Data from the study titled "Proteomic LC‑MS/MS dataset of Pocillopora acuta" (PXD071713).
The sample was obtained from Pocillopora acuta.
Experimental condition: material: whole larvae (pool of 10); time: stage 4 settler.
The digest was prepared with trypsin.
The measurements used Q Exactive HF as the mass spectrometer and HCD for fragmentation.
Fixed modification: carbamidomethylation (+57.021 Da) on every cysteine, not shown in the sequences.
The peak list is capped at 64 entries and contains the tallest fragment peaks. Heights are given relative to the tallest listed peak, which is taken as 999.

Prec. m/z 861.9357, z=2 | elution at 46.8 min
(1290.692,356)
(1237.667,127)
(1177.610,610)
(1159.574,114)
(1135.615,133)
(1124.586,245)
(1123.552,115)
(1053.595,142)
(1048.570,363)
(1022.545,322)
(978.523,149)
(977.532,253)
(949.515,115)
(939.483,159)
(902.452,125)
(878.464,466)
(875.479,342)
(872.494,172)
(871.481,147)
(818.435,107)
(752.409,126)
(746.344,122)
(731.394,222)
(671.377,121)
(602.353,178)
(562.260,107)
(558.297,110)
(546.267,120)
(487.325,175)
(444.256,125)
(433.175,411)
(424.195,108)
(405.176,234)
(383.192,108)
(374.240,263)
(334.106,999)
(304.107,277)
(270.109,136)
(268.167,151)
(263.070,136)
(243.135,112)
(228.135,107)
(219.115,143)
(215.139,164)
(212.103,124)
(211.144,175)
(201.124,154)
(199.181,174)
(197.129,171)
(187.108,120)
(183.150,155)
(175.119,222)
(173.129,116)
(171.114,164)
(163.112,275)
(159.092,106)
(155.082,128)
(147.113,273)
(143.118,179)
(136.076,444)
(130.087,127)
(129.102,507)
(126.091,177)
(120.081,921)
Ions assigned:
y1 147.11
y3 374.24
y4 487.33
y5 602.35
y6 731.39
y7 878.46
y8 977.53
y9 1048.57
y10 1177.61
y11 1290.69
b3 334.11
b4 433.18
b5 546.27
b7 746.34
y1-H2O 129.10
y1-NH3 130.09
b3-CH4SO 270.11
int AV-CO 143.12
int AV 171.11
int IE-CO 215.14
int IN 228.14
int IE 243.14
int DM[Oxidation] 263.07
immonium F 120.08
Proposed sequence: ADM[Oxidation]VIEAVFEDINIK
Estimated confidence: almost certain
Modifications: oxidation on M3; Elemental formula: C76H123N17O26S; Explained intensity: 53%; Bonds covered: 11 of 14; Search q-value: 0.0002; Order not fixed by the main ion series: A1-M3, N13-I14